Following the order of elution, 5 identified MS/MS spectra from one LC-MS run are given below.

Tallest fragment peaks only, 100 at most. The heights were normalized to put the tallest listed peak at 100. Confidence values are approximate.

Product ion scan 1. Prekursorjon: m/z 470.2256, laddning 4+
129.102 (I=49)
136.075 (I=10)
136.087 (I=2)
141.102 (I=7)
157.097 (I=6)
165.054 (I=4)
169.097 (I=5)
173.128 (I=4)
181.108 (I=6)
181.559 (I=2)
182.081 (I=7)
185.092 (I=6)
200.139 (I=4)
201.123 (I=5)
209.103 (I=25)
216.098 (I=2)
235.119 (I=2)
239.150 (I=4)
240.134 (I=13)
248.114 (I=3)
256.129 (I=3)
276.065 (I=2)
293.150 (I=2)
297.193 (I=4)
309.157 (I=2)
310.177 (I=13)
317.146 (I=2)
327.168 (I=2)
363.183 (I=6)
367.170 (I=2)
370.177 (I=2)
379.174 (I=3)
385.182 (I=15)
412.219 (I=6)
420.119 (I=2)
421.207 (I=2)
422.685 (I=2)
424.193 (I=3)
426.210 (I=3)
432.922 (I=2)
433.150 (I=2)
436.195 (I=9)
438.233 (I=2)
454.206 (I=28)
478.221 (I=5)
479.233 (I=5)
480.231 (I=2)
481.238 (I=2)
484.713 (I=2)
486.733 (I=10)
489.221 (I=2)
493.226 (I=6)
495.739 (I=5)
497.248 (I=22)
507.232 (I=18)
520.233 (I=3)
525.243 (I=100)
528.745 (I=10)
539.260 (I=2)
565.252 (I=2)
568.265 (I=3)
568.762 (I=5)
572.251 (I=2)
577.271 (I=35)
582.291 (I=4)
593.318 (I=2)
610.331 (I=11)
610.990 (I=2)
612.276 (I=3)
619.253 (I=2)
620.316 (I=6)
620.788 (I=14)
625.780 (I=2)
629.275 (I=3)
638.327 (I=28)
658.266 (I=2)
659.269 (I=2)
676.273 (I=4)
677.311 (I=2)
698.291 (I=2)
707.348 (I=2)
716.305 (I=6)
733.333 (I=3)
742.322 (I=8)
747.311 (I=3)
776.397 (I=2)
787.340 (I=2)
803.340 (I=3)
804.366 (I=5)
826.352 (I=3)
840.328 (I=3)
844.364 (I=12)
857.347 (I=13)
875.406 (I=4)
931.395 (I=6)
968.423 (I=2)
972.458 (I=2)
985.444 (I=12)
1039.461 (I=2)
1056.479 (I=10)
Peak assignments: immonium Y at 136.075; int PA-CO at 141.102; int SP-CO at 157.097; int PA at 169.097; int LS-CO at 173.128; a2 at 181.108; y1 at 182.081; int SP at 185.092; int AK at 200.139; int LS at 201.123; b2 at 209.103; int SQ at 216.098; int SPA at 256.129; int DC(cam) at 276.065; y2-NH3 at 293.150; int PAK at 297.193; y2 at 310.177; int ATSG at 317.146; b8++ at 363.183; b4-H2O at 379.174; y10+++ at 385.182; int PAKD at 412.219; int DC(cam)GS at 420.119; y3-NH3 at 421.207; a5 at 426.210; int C(cam)GSQ at 433.150; b5-H2O at 436.195; y3 at 438.233; b5 at 454.206; y8-NH3++ at 484.713; y8++ at 493.226; a6 at 497.248; b6-H2O at 507.232; y9-NH3++ at 520.233; b6 at 525.243; y9++ at 528.745; y10-H2O++ at 568.265; y10-NH3++ at 568.762; int PAKDC(cam) at 572.251; y10++ at 577.271; y5 at 582.291; a7 at 610.331; y11-NH3++ at 612.276; b7-H2O at 620.316; y11++ at 620.788; int PAKDC(cam)G at 629.275; b7 at 638.327; b14++ at 677.311; b8-H2O at 707.348; y6 at 742.322; y7-NH3 at 840.328; y7 at 857.347; y8-NH3 at 968.423; y8 at 985.444; y9-NH3 at 1039.461; y9 at 1056.479
Match: HATSGALSPAKDC(cam)GSQKY (confident, 99%)

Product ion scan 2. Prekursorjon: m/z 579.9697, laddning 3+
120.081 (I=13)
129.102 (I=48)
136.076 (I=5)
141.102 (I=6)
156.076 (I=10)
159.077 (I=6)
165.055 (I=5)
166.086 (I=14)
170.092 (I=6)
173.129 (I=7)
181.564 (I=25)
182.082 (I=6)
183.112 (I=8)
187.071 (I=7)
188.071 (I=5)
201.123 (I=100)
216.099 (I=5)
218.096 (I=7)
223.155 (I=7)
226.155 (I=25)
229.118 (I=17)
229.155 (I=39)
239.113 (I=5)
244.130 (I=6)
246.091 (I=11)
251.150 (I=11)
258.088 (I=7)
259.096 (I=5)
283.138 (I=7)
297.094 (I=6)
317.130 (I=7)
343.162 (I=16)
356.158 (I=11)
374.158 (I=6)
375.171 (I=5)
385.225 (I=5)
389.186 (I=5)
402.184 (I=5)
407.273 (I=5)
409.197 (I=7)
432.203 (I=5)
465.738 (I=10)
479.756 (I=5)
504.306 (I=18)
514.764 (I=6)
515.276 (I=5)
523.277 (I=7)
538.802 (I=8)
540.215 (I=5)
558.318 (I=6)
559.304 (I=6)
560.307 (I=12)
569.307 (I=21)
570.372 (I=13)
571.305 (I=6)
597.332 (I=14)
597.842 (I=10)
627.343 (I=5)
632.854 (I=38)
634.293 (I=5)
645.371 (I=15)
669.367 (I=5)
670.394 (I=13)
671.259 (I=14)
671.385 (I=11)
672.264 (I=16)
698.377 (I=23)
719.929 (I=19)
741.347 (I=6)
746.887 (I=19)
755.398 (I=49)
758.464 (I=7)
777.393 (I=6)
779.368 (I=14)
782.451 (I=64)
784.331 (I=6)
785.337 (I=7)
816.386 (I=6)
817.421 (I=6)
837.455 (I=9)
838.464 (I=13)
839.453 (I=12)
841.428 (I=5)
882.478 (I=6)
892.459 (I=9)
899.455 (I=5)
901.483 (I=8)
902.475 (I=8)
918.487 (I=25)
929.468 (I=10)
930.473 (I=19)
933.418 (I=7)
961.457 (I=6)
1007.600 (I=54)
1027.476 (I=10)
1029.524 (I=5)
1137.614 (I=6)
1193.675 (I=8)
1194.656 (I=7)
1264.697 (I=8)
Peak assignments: a2 at 201.123; b2 at 229.118; int NMA at 317.130; b3 at 343.162; y9++ at 504.306; y10-NH3++ at 560.307; y5 at 570.372; y11++ at 597.332; y12++ at 632.854; y13++ at 698.377; y14-NH3++ at 746.887; y14++ at 755.398; y7 at 782.451; y9 at 1007.600; y11 at 1193.675; y12 at 1264.697
Match: DINMAGEPKPDRPKGL (fairly confident, 90%)

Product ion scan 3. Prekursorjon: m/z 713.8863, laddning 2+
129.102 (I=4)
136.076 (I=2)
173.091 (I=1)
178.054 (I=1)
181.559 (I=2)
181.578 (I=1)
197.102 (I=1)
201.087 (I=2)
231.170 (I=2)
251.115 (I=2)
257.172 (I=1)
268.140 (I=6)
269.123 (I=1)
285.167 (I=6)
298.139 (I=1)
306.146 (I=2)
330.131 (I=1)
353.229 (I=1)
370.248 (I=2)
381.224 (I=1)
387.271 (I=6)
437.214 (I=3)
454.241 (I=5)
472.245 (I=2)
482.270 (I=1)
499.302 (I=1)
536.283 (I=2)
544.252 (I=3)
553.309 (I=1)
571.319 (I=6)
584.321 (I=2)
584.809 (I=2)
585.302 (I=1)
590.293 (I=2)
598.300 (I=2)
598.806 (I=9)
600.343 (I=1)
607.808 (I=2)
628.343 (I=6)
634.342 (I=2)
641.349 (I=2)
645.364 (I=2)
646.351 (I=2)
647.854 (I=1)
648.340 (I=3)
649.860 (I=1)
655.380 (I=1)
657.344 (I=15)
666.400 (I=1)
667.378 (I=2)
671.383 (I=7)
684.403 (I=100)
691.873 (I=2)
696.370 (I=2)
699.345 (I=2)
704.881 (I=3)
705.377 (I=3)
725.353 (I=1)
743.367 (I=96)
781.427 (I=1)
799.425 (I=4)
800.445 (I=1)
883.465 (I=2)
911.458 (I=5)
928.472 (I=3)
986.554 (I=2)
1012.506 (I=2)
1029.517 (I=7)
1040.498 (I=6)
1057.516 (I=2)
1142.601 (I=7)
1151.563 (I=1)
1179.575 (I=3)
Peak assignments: int AE-CO at 173.091; int AE at 201.087; y2 at 231.170; a3 at 257.172; b3-NH3 at 268.140; b3 at 285.167; int PAE at 298.139; y3-NH3 at 370.248; b4-NH3 at 381.224; y3 at 387.271; int PAER at 454.241; b5-NH3 at 482.270; b5 at 499.302; int PAERV at 553.309; b11-NH3++ at 590.293; b11++ at 598.806; a6 at 600.343; b6 at 628.343; y11-NH3++ at 641.349; b12++ at 648.340; y11++ at 649.860; y6-H2O at 666.400; y6-NH3 at 667.378; y6 at 684.403; p-H2O++ at 704.881; p-NH3++ at 705.377; b7-H2O at 725.353; b7 at 743.367; y7-H2O at 781.427; y7 at 799.425; a9 at 883.465; b9 at 911.458; y8 at 928.472; y9-NH3 at 1012.506; y9 at 1029.517; b10 at 1040.498; y10 at 1142.601; b11-NH3 at 1179.575
Match: AGRLTEDPAERVL (confident, 99%)

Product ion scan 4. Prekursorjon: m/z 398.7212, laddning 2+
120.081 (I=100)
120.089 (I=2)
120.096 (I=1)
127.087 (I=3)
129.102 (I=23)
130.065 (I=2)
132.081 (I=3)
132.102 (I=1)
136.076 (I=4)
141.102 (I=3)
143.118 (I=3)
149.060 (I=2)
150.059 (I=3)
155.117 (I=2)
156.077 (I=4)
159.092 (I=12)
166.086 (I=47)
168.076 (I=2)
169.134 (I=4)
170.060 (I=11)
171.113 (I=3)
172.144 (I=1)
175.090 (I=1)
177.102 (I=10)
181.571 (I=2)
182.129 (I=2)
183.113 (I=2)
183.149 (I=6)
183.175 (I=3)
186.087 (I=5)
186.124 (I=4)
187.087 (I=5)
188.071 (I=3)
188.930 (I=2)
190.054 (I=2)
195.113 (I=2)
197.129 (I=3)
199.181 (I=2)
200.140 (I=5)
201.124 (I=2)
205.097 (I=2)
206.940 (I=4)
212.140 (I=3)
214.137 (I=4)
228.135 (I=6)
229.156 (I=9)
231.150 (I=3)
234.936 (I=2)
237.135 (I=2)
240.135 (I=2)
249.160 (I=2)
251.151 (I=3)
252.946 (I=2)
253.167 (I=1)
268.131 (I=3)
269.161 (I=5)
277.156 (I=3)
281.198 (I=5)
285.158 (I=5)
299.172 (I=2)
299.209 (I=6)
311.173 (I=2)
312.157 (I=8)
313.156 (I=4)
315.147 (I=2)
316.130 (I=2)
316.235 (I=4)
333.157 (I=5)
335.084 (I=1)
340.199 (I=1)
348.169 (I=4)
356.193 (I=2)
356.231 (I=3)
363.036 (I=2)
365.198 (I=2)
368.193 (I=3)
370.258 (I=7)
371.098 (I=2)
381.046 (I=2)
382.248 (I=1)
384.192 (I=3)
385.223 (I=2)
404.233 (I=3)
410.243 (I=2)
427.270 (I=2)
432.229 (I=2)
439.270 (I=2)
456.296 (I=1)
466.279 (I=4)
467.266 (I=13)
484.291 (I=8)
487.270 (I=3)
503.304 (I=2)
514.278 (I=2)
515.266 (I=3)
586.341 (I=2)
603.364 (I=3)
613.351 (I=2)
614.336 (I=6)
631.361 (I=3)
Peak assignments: immonium F at 120.081; int AV-CO at 143.118; y1 at 166.086; int AV at 171.113; a2 at 172.144; int GF-CO at 177.102; b2-H2O at 182.129; b2-NH3 at 183.113; int QG at 186.087; b2 at 200.140; int GF at 205.097; b4++ at 214.137; int VQ at 228.135; b3-H2O at 281.198; int VQG at 285.158; int AVQ at 299.172; b3 at 299.209; y2 at 313.156; int QGF at 333.157; int AVQG at 356.193; b4-NH3 at 410.243; b4 at 427.270; int VQGF at 432.229; a5 at 456.296; b5-H2O at 466.279; b5-NH3 at 467.266; b5 at 484.291; a6 at 603.364; b6-H2O at 613.351; b6-NH3 at 614.336; b6 at 631.361
Match: KAVQGFF (fairly confident, 95%)

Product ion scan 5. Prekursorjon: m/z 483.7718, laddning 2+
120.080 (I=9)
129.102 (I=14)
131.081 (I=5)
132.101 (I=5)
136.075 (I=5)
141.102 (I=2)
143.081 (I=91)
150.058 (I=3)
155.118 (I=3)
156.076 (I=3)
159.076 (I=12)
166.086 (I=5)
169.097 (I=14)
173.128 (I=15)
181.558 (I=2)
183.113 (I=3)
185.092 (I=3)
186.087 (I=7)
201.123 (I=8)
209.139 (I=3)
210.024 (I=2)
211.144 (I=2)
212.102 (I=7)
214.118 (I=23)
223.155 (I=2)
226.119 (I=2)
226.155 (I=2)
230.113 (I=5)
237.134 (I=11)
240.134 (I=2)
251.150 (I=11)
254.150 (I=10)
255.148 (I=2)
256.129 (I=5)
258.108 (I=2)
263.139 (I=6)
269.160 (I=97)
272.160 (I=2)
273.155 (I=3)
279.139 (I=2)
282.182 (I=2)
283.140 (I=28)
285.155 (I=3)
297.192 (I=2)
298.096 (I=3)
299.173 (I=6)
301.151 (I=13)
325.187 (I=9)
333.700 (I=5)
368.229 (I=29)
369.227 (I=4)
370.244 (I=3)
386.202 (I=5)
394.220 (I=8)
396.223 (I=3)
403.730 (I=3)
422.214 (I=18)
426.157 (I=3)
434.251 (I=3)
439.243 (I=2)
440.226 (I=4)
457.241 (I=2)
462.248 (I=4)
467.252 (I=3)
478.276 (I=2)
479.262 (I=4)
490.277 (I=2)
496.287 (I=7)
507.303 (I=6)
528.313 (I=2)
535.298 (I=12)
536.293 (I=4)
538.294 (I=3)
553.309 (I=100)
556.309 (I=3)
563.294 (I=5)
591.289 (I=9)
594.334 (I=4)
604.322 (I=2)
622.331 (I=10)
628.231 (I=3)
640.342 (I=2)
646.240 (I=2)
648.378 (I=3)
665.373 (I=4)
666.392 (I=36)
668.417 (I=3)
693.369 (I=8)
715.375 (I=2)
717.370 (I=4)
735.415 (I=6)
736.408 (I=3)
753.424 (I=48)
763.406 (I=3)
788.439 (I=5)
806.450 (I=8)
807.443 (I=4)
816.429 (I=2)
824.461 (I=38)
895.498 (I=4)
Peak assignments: int AS-CO at 131.081; y1 at 132.101; b2 at 143.081; int AS at 159.076; int SI-CO at 173.128; int SI-H2O at 183.113; int GQ at 186.087; int SI at 201.123; int VH-CO at 209.139; int AAS-H2O at 212.102; b3 at 214.118; int AAS at 230.113; int VH at 237.134; y2-H2O at 251.150; int ASI-H2O at 254.150; y2 at 269.160; int ASI at 272.160; a4 at 273.155; b4-H2O at 283.140; int GQV at 285.155; int IGQ at 299.173; b4 at 301.151; y6-NH3++ at 325.187; y6++ at 333.700; y3 at 368.229; int SIGQ at 386.202; b5-H2O at 396.223; y8-H2O++ at 403.730; int GQVH at 422.214; y9-H2O++ at 439.243; y4-H2O at 478.276; y4-NH3 at 479.262; y4 at 496.287; y5 at 553.309; y6 at 666.392; y7-H2O at 735.415; y7 at 753.424; y8-H2O at 806.450; y8-NH3 at 807.443; y8 at 824.461; y9 at 895.498
Match: AAASIGQVHL (confident, 99%)

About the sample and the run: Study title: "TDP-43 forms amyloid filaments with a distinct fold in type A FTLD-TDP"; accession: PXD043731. Species sampled: Homo sapiens. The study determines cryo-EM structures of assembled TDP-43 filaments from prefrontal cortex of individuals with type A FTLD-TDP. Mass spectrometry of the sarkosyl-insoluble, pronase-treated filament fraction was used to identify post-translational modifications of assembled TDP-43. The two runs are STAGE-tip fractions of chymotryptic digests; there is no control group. Digestion: chymotrypsin. Which instrument and fragmentation? Orbitrap Eclipse and HCD.